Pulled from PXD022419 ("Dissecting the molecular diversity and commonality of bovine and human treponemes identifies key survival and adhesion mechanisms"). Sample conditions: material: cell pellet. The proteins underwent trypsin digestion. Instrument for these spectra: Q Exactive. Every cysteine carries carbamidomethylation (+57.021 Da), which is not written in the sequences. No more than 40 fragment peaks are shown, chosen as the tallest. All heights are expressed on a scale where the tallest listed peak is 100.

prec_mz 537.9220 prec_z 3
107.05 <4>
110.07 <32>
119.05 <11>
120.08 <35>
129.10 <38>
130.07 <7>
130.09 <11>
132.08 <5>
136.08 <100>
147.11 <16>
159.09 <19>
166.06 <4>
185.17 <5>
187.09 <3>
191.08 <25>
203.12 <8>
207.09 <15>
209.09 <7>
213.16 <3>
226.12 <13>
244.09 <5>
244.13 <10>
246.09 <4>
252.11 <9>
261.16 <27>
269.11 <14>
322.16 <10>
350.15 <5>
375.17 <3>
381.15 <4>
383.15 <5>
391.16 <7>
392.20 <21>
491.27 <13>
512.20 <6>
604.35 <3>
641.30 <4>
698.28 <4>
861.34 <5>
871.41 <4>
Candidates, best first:
1. YWMHNEFLVMNK [0.99]
Elemental formula: C75H106N18O18S2
Mass error: +4.2 ppm
Matched intensity: 79%
Cleavages seen: 7 of 11
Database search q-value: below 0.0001
Protein: Cysteine--tRNA ligase (cysS, A0A0B7GS82)
Order not fixed by the main ion series: Y1-W2, M3-E6
Annotation: 110.07 (immonium H) | 120.08 (immonium F) | 129.10 (y1-H2O) | 130.09 (y1-NH3) | 136.08 (immonium Y) | 147.11 (y1) | 159.09 (immonium W) | 185.17 (LV-CO internal) | 213.16 (LV internal) | 244.09 (NE internal) | 244.13 (y2-NH3) | 246.09 (MN internal) | 252.11 (HN internal) | 261.16 (y2) | 269.11 (MH internal) | 322.16 (a2) | 350.15 (b2) | 375.17 (y3-NH3) | 381.15 (HNE internal) | 383.15 (MHN internal) | 391.16 (NEF internal) | 392.20 (y3) | 491.27 (y4) | 512.20 (MHNE internal) | 604.35 (y5) | 861.34 (b6)